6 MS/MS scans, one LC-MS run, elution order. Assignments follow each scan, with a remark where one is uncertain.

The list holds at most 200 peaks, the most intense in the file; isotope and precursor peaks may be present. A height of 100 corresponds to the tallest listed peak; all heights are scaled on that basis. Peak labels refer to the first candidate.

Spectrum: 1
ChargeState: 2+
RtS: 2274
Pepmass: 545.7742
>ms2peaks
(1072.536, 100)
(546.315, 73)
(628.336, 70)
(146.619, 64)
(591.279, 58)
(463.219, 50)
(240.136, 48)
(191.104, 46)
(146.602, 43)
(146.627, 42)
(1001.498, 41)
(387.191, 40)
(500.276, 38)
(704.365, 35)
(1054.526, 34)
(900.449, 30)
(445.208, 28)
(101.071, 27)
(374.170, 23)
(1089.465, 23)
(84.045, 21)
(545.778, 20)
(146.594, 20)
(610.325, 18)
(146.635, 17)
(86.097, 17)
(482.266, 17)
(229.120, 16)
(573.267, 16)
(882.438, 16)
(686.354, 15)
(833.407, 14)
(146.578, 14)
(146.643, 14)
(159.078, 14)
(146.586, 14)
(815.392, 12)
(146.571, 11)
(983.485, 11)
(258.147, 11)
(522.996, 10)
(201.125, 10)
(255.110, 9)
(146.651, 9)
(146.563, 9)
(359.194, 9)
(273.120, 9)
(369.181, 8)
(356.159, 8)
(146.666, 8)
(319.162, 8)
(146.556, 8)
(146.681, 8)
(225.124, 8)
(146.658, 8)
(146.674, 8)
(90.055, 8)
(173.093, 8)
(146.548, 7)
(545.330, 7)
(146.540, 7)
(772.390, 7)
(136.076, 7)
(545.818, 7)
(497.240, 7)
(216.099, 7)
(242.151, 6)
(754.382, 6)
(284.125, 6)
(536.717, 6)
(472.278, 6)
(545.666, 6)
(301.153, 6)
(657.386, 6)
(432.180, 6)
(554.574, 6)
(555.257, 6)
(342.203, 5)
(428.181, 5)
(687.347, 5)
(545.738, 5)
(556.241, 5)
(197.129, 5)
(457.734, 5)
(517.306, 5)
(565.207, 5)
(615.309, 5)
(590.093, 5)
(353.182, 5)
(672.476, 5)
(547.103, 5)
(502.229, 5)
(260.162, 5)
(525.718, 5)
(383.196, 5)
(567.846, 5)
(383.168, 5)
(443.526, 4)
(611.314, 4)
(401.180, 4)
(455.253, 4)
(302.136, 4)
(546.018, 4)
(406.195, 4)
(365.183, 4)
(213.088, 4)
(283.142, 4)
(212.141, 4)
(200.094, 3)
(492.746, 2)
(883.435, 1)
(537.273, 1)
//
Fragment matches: b6 at 628.34, y6 at 591.28, y5 at 463.22, b3-H2O at 240.14, y2 at 191.10, b10 at 1001.50, b4 at 387.19, b5 at 500.28, y7 at 704.37, b9 at 900.45, y5-H2O at 445.21, Q immonium at 101.07, GSQT internal at 374.17, E-H2O immonium at 84.05, prec++ at 545.78, b6-H2O at 610.33, L/I immonium at 86.10, b5-H2O at 482.27, VE internal at 229.12, y6-H2O at 573.27, b9-H2O at 882.44, y7-H2O at 686.35, y8 at 833.41, b2 at 159.08, y8-H2O at 815.39, b10-H2O at 983.49, b3 at 258.15, TV internal at 201.13, QGS-H2O internal at 255.11, a4 at 359.19, QGS internal at 273.12, b4-H2O at 369.18, y3 at 319.16, y1 at 90.06, y2-H2O at 173.09, b8 at 772.39, SQ internal at 216.10, LQ internal at 242.15, b8-H2O at 754.38, a5 at 472.28, y3-H2O at 301.15, VEL internal at 342.20, b6-NH3 at 611.31, QGSQ internal at 401.18, y3-NH3 at 302.14, y4 at 406.20, b9-H2O 13C at 883.44
Peptide: GTVELQGSQTA
Est. probability: 0.99
Alternatives: none in contention
Mods: none; Backbone bonds with an ion: 9 of 10; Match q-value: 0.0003; Measured neutral mass: 1089.534 Da

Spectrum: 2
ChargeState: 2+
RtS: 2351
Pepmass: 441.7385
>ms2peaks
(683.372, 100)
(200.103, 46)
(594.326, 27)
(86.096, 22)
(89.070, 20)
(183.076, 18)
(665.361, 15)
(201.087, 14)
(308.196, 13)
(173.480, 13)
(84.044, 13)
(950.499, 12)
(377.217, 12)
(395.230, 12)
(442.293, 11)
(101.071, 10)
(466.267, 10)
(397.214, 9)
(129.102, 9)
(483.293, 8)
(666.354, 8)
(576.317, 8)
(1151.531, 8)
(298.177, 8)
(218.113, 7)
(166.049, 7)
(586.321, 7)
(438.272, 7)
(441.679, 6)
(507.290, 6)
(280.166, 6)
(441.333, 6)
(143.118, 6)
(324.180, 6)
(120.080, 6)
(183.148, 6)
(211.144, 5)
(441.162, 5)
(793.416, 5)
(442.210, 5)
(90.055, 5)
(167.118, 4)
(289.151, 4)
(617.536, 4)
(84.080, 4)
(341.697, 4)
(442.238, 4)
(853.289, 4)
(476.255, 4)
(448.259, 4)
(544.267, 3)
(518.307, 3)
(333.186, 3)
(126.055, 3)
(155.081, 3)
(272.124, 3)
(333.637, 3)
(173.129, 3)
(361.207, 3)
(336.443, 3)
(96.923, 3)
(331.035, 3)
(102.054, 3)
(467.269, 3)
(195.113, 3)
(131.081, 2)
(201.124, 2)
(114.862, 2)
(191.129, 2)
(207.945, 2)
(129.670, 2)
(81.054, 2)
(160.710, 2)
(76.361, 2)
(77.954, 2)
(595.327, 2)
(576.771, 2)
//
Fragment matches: y7 at 683.37, b2 at 200.10, b6 at 594.33, L/I immonium at 86.10, b2-NH3 at 183.08, b7 at 665.36, y2-NH3 at 201.09, PPL internal at 308.20, Q-NH3 immonium at 84.04, PPLS internal at 395.23, Q immonium at 101.07, PPLSA internal at 466.27, y7-NH3 at 666.35, b6-H2O at 576.32, PLS internal at 298.18, y2 at 218.11, y6 at 586.32, b5 at 507.29, PLS-H2O internal at 280.17, PL-CO internal at 183.15, PL internal at 211.14, b8 at 793.42, y1 at 90.06, PP-CO internal at 167.12, y3 at 289.15, y3-NH3 at 272.12, LS-CO internal at 173.13, PPLSA internal 13C at 467.27, PP internal at 195.11, LS internal at 201.12, b6 13C at 595.33
Peptide: AQPPLSAQA
Est. probability: 0.99
Alternatives: none in contention
Mods: none; Backbone bonds with an ion: 6 of 8; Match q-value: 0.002; Measured neutral mass: 881.462 Da

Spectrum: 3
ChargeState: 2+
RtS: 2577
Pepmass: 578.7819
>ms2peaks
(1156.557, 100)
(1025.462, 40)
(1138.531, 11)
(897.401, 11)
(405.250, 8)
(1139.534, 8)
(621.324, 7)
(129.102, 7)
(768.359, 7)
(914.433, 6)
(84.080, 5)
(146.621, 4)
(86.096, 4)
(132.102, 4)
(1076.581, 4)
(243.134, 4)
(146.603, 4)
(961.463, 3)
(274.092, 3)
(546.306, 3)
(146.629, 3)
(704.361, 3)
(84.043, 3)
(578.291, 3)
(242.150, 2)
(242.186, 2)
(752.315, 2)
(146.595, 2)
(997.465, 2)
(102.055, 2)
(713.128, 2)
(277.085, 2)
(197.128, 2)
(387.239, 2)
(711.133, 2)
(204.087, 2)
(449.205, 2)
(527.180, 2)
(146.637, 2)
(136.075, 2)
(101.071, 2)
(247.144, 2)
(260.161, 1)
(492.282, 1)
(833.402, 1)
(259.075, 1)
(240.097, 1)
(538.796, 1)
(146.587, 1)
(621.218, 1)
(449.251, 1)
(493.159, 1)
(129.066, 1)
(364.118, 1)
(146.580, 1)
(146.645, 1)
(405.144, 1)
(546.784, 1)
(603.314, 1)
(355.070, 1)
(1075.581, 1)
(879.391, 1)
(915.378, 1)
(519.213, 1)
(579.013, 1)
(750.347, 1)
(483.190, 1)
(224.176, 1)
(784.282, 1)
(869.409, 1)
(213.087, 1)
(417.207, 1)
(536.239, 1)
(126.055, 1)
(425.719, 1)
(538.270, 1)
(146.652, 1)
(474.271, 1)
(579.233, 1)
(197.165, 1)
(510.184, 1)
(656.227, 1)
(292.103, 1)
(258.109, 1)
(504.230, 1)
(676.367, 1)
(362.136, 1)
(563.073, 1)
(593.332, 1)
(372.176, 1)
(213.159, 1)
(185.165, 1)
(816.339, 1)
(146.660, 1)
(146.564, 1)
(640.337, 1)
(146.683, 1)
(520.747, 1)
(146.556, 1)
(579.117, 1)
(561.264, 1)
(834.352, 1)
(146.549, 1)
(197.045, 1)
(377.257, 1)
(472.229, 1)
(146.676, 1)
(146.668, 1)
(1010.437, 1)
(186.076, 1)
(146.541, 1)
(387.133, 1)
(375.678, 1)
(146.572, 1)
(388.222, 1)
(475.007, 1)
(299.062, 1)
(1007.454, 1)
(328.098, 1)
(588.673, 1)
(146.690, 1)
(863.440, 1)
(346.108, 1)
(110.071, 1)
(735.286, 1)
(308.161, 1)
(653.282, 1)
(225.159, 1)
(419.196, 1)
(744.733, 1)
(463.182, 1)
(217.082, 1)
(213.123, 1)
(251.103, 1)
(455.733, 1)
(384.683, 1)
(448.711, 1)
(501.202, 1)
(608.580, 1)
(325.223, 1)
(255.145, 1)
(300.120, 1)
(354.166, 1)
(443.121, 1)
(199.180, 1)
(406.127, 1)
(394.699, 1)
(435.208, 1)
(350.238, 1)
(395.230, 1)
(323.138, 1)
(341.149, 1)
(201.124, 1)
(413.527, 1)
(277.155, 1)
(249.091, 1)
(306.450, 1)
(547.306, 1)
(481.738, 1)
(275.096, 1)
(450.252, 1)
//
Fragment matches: prec at 1156.56, b8 at 1025.46, b7 at 897.40, b3 at 405.25, b5 at 621.32, b6 at 768.36, K-NH3 immonium at 84.08, L/I immonium at 86.10, y1 at 132.10, y2-NH3 at 243.13, b8-CH4SO at 961.46, b6-CH4SO at 704.36, y2-H2O at 242.15, b2 at 242.19, y6 at 752.32, a8 at 997.47, E immonium at 102.06, b3-H2O at 387.24, b7++ at 449.21, YSEM[Oxidation] internal at 527.18, Y immonium at 136.08, Q immonium at 101.07, y2 at 260.16, b4 at 492.28, b7-CH4SO at 833.40, SEM[Oxidation]E internal at 493.16, SEM[Oxidation] internal at 364.12, M[Oxidation]EQ internal at 405.14, prec-CH4SO++ at 546.78, b5-H2O at 603.31, b7-H2O at 879.39, y7 at 915.38, y4-NH3 at 519.21, b6-H2O at 750.35, b2-H2O at 224.18, a7 at 869.41, y4 at 536.24, b4-H2O at 474.27, b8-H2O++ at 504.23, a5 at 593.33, y3-NH3 at 372.18, a3 at 377.26, M[Oxidation]EQ-H2O internal at 387.13, b6-H2O++ at 375.68, b3-NH3 at 388.22, b8-H2O at 1007.45, SEM[Oxidation]-H2O internal at 346.11, y6-NH3 at 735.29, b2-NH3 at 225.16, b6++ at 384.68, EM[Oxidation]E internal at 406.13
Peptide: KLYSEM[Oxidation]EQL
Est. probability: 0.99
Alternatives: none in contention
Mods: oxidation on M6; Backbone bonds with an ion: 7 of 8; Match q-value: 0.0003; Measured neutral mass: 1155.549 Da

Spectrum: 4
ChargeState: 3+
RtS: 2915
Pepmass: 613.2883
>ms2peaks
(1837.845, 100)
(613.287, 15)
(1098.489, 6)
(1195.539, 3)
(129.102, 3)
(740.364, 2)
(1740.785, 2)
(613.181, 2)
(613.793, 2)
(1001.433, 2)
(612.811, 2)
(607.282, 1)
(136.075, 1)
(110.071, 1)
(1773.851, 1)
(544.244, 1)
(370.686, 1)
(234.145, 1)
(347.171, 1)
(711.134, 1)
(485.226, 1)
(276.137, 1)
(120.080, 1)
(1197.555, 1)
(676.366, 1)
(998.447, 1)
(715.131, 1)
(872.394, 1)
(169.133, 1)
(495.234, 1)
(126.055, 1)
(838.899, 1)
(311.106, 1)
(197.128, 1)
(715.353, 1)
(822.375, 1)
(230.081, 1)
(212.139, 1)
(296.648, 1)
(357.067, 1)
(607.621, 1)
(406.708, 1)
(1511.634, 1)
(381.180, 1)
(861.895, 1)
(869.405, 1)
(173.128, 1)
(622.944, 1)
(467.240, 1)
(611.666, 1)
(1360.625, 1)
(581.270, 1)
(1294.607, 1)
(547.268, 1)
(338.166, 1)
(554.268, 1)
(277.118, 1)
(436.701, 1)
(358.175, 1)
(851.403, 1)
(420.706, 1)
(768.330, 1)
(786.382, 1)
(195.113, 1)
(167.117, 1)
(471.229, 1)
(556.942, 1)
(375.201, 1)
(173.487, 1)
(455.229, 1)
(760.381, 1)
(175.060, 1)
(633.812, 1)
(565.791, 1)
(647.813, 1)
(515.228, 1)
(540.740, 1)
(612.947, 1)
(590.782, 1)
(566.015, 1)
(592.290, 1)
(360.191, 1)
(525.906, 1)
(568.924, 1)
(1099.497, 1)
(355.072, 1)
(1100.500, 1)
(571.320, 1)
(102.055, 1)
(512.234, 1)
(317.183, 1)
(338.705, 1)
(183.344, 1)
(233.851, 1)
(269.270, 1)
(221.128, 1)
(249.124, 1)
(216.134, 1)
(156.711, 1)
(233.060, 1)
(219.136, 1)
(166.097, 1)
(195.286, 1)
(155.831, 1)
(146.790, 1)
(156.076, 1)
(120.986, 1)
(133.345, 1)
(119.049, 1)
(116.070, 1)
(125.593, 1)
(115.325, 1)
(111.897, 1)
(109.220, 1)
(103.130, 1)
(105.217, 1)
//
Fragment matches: prec at 1837.85, prec+++ at 613.29, b9 at 1098.49, b10 at 1195.54, y6 at 740.36, y14 at 1740.79, prec-H2O+++ at 607.28, Y immonium at 136.08, H immonium at 110.07, y4 at 544.24, y6++ at 370.69, y2 at 234.15, b6++ at 347.17, b8++ at 485.23, F immonium at 120.08, y6-CH4SO at 676.37, y8 at 998.45, y13++ at 822.38, b5++ at 296.65, prec-H2O+++ 13C at 607.62, y3 at 381.18, y14-H2O++ at 861.90, y7 at 869.41, b11 at 1294.61, b6-H2O++ at 338.17, y7-H2O at 851.40, b7++ at 420.71, b2 at 195.11, a2 at 167.12, b4 at 455.23, b11++ at 647.81, b9-H2O++ at 540.74, b5 at 592.29, b9 13C at 1099.50, b9 13C2 at 1100.50, E immonium at 102.06, y3-CH4SO at 317.18, y2-H2O at 216.13
Peptide: PPPYHTFEEPVYM[Oxidation]KS
Est. probability: 0.60
Alternatives: none in contention
Measured neutral mass: 1836.843 Da

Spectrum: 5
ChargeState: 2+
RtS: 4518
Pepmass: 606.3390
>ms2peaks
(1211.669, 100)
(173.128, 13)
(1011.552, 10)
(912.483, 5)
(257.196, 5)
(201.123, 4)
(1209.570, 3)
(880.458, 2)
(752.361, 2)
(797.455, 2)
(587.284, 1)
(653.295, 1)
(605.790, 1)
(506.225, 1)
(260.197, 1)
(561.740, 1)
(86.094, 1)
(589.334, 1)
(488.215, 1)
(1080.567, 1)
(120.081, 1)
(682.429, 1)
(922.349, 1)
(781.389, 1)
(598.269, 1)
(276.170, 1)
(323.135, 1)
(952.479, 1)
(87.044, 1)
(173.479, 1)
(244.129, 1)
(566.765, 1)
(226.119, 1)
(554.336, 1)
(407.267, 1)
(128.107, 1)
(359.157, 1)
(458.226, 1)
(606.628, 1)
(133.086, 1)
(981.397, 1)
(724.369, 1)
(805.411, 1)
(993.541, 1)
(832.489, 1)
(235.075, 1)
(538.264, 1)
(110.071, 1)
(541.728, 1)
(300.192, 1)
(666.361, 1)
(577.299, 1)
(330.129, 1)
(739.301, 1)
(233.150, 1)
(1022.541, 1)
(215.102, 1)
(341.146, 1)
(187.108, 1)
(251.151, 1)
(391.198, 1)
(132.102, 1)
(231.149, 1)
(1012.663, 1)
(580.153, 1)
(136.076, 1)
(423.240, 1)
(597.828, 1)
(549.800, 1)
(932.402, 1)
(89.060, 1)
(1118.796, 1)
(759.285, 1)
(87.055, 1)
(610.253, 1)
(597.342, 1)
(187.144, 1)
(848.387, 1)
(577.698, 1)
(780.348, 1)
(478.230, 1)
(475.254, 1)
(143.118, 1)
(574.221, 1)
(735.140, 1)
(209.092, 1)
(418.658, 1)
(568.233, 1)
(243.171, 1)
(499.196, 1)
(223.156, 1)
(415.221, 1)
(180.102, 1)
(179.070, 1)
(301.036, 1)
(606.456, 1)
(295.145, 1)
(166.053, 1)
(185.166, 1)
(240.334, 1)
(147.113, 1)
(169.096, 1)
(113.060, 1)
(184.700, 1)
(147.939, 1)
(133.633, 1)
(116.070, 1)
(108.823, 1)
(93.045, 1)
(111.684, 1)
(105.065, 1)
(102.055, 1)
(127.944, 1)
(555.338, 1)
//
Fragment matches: prec at 1211.67, a2 at 173.13, y8 at 1011.55, y7 at 912.48, b2 at 201.12, y6 at 797.46, DDKF internal at 506.23, y2 at 260.20, b9 at 1080.57, F immonium at 120.08, y5 at 682.43, b8 at 952.48, y4 at 554.34, y3 at 407.27, DDK internal at 359.16, VDDK internal at 458.23, b7 at 805.41, y8-H2O at 993.54, DKFF internal at 538.26, b3 at 300.19, VDD internal at 330.13, DKF internal at 391.20, y1 at 132.10, KFF internal at 423.24, prec-NH3++ at 597.83, y2-NH3 at 243.17, b4 at 415.22, y4 13C at 555.34
Peptide: SIVDDKFFKL
Est. probability: 0.90
Alternatives: none in contention
Mods: none; Backbone bonds with an ion: 8 of 9; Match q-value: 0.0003; Measured neutral mass: 1210.663 Da
Likely interfering peptide: SM[Oxidation]LDFENQTL (2+, m/z 607.27): y2 at 233.15, b2 at 235.08, y4 at 475.25, b5 at 610.25, b6 at 739.30, b8 at 981.40

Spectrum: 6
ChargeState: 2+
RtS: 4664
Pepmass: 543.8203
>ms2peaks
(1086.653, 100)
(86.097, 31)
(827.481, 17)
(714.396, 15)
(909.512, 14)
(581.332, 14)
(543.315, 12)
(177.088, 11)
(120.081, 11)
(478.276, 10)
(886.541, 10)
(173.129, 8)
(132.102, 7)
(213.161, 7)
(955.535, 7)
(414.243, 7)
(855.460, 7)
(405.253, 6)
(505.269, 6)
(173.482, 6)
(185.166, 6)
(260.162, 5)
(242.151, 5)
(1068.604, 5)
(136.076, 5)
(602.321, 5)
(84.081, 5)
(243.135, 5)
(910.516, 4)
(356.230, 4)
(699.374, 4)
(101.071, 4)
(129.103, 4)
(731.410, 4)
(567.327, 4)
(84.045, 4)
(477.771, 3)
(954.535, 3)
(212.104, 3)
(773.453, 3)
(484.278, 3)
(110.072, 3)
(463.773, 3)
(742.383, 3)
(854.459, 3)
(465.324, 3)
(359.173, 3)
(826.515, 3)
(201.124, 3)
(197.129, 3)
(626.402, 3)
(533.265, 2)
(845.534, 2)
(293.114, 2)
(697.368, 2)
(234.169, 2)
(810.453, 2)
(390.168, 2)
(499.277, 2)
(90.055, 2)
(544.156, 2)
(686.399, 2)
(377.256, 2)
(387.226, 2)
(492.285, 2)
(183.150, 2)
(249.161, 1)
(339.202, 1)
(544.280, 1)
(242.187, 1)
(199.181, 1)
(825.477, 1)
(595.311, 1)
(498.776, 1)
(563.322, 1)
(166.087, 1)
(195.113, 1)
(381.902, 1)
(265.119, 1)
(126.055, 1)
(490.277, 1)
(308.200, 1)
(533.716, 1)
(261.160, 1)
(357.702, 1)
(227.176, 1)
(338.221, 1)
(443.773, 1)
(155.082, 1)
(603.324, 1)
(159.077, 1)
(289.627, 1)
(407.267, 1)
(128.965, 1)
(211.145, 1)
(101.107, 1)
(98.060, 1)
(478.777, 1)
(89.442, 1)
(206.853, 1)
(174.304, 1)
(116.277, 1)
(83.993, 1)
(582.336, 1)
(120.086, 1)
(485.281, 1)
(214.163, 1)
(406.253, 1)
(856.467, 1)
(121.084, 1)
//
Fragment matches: L/I immonium at 86.10, b7 at 827.48, b6 at 714.40, F immonium at 120.08, b8++ at 478.28, y1 at 132.10, b8 at 955.54, b7++ at 414.24, y2 at 260.16, y2-H2O at 242.15, K-NH3 immonium at 84.08, y2-NH3 at 243.14, b3 at 356.23, Q immonium at 101.07, y6 at 731.41, b5 at 567.33, Q-NH3 immonium at 84.05, PNF internal at 359.17, b6-NH3 at 697.37, b7-NH3 at 810.45, a6 at 686.40, b3-NH3 at 339.20, b2 at 242.19, b6++ at 357.70, b3-H2O at 338.22, a1 at 101.11, b8++ 13C at 478.78, F immonium 13C at 121.08
Peptide: KLNPNFLQL
Est. probability: 0.99
Alternatives: none in contention
Mods: none; Backbone bonds with an ion: 6 of 8; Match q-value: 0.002; Measured neutral mass: 1085.626 Da
Likely interfering peptide: VLYEPPPLSA (2+, m/z 543.30): y1 at 90.06, y2 at 177.09, b2 at 213.16, y4 at 387.23, y5 at 484.28, b4 at 505.27, y6 at 581.33, b5 at 602.32, b6 at 699.37, b8 at 909.51

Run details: Source species: Homo sapiens. Sample conditions: run type: fraction series; strain: SK-N-MC expressing HLA-A*02:01; material: cells; health: Ewing sarcoma; treatment: untreated; extract: HLA class I peptides (bb7.2 immunoprecipitation); fraction: 10. Enzyme: none (no digestion step). The spectra were recorded on Orbitrap Fusion.